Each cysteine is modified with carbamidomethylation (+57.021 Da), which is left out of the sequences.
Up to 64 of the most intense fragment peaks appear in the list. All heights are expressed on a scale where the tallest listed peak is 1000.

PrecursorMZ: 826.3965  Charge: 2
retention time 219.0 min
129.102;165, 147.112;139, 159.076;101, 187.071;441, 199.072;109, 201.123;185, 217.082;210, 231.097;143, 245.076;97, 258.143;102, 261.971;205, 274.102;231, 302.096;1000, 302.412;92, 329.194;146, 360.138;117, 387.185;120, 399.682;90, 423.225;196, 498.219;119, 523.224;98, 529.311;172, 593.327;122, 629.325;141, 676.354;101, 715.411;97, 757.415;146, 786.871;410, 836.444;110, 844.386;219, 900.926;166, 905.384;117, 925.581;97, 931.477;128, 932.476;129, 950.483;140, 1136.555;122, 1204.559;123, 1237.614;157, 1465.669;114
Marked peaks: {"b3": 302.10, "b2": 187.07, "a3": 274.10, "internal TD": 217.08, "y3": 423.23, "y1-H2O": 129.10, "y12": 1237.61, "y9": 950.48, "y1": 147.11, "y9-H2O": 932.48, "y5": 593.33, "y11": 1136.56, "b5-H2O": 498.22, "y8": 836.44, "internal TD-H2O": 199.07, "y2-H2O": 258.14, "a2": 159.08}
Match: DADLTDANATAAVFEK
Match confidence: 0.99
Also possible: nothing close
Mods: none
Formula: C70H110N18O28
Calculated mass: 1650.7737 Da
Mass error: +2.9 ppm
Cleavages seen: 9 of 15
Source protein: GDP-L-fucose synthase (TRIADDRAFT_14880, B3RSB0)
Residues: 35-50
Neutral mass: 1650.778 Da

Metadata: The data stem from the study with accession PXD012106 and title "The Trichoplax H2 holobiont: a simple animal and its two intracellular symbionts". Source species: Trichoplax sp. H2. Sample details: material: whole animals. Peptides were generated by digestion with trypsin. Acquisition: HCD on Q Exactive.